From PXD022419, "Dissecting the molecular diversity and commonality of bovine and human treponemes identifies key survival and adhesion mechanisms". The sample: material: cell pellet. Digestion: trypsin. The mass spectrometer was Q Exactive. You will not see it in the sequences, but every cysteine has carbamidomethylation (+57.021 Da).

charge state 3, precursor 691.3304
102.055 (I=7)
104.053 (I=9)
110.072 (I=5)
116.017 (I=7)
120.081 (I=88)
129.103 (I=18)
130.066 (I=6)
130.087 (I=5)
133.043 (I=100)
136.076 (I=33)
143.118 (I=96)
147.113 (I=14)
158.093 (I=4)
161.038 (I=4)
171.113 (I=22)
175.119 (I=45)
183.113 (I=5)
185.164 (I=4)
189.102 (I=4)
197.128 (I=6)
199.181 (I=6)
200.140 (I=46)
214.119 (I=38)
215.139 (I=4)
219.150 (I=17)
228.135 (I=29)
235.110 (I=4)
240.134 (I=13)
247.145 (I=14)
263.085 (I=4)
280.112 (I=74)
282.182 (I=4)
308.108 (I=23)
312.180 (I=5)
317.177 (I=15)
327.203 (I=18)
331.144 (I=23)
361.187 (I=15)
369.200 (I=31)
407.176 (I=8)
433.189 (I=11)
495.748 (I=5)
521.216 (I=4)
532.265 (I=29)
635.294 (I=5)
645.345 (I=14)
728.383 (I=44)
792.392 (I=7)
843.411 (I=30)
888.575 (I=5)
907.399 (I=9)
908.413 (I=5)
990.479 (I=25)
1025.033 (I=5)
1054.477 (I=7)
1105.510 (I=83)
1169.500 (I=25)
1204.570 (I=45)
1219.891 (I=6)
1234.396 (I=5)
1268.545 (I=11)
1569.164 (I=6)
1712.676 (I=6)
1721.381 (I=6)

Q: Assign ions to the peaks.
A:
ion	m/z
y1 +R	175.119
y2 +H	312.180
y3 +G	369.200
y4 +Y	532.265
y5 +L	645.345
y6 +M(ox)	792.392
y7 +D	907.399
y8 +F	1054.477
y9 +D	1169.500
b2 +GL	171.113
b3 +C	331.144
y1-NH3	158.093
y6-CH4SO	728.383
y7-CH4SO	843.411
y8-CH4SO	990.479
y9-CH4SO	1105.510
y10-CH4SO	1204.570
a2	143.118
internal VNL	327.203
internal FVN	361.187
internal CFV	407.176
internal CFVN	521.216
immonium M	104.053
immonium H	110.072
immonium F	120.081
immonium C(cam)	133.043
immonium Y	136.076

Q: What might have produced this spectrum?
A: GLCFVNLVDFDM(ox)LYGHR [99%]

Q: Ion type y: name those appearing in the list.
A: y1, y2, y3, y4, y5, y6, y7, y8 and y9.

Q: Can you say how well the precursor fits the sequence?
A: By calculation the m/z is 691.3291, which means an error of +1.8 ppm.

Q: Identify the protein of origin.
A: Phosphopentomutase (deoB, A0AAE6M909, Treponema phagedenis), residues 272 to 288.

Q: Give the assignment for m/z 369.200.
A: Ion y3 is the peak at m/z 369.200: the last 3 residues (GHR), charge 1+.